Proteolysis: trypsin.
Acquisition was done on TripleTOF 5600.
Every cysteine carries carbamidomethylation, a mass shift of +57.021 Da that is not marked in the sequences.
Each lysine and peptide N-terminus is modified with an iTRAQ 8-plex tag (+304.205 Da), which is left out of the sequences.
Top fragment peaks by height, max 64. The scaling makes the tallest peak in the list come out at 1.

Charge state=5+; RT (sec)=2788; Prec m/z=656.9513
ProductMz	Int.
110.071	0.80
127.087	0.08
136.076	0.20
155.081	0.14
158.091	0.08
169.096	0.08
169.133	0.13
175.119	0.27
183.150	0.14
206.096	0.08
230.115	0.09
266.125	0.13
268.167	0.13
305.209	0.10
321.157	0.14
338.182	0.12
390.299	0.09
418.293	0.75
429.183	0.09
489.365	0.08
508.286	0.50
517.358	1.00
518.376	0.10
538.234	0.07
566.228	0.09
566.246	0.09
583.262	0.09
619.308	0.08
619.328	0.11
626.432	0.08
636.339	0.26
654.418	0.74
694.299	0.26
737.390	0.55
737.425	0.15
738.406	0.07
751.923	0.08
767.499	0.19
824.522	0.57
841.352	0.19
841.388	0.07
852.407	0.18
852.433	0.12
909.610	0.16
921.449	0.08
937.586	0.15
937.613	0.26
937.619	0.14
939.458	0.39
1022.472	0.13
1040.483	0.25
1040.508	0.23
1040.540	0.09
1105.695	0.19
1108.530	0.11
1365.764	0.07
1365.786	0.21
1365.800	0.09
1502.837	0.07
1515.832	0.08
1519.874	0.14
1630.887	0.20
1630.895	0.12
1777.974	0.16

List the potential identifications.
LVHLGLPAMEHQFPLGPVTSDTQGLYR (almost certain)

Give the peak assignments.
517.358 b2, 110.071 imm(H), 418.293 b1, 654.418 b3, 824.522 b5, 737.390 y6, 508.286 y4, 939.458 y8, 175.119 y1, 636.339 y5, 937.613 b6, 694.299 internal PAMEHQ, 1040.508 y9, 1365.786 b10, 136.076 imm(Y), 767.499 b4, 1105.695 b8, 1777.974 b13, 909.610 a6, 155.081 internal GP, 321.157 y2-NH3, 1022.472 y9-H2O, 266.125 internal HQ, 1630.895 b12, 338.182 y2, 852.433 y7, 619.328 y5-NH3, 305.209 cleaved tag, 230.115 internal TQ, 390.299 a1, 489.365 a2, 751.923 b11(2+), 127.087 internal GP-CO, 626.432 a3, 169.096 internal PA, 921.449 y8-H2O, 158.091 y1-NH3, 1502.837 b11

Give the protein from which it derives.
Ig-like domain-containing protein (A1BG, A0ABI8APP3), residues 69 to 95.

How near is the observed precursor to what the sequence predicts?
Theoretical m/z 656.9549; mass error -5.5 ppm.